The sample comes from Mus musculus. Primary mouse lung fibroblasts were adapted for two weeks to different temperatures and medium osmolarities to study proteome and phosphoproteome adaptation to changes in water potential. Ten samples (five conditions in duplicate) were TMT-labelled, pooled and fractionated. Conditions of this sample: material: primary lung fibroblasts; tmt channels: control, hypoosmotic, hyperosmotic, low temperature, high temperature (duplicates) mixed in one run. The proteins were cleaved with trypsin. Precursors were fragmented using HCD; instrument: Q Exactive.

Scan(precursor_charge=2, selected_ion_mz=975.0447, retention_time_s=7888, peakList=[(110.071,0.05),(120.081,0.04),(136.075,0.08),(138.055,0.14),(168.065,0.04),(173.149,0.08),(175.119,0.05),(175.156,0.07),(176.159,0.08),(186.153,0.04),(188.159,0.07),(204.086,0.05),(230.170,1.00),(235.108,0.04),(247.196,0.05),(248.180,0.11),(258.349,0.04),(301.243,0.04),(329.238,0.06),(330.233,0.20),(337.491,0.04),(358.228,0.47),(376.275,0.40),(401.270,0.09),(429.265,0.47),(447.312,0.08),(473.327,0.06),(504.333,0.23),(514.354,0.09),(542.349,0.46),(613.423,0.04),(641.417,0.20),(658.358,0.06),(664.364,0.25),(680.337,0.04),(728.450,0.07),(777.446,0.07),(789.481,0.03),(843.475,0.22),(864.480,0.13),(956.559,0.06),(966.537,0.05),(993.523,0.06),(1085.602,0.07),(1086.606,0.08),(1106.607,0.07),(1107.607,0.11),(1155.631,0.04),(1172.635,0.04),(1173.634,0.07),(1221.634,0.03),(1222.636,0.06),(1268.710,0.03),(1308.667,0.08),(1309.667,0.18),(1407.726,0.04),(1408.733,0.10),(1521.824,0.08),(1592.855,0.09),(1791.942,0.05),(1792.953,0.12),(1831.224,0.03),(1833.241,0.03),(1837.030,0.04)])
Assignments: [(376.275, "y1"), (447.312, "y2"), (504.333, "y3"), (664.364, "y4"), (777.446, "y5"), (864.480, "y6"), (993.523, "y7"), (1106.607, "y8"), (1221.634, "y9"), (1308.667, "y10"), (1407.726, "y11"), (358.228, "b1"), (429.265, "b2"), (542.349, "b3"), (641.417, "b4"), (728.450, "b5"), (843.475, "b6"), (956.559, "b7"), (1085.602, "b8"), (1172.635, "b9"), (330.233, "a1"), (401.270, "a2"), (514.354, "a3"), (613.423, "a4"), (230.170, "tag ion"), (1086.606, "b8 M+1")]
Candidates, best first:
#1 [TMT6plex]-QALVSDLESIC[Carbamidomethyl]GAK[TMT6plex], 99%
Mods: a TMT 6/10/11-plex tag on the N-terminus, carbamidomethylation on C11 and a TMT 6/10/11-plex tag on K14; Chemical formula: C78[13C]8H147N19[15N]2O27S; Calculated monoisotopic mass: 1948.0705 Da; Precursor mass error: +2.2 ppm; Explained intensity: 67%; Bond coverage: 13 of 13; Source protein: Tripartite motif-containing protein 3 (Trim3, Q9R1R2); Residues: 217-230; Taxon: Mus musculus; Measured neutral mass: 1948.075 Da; Order not fixed by the main ion series: none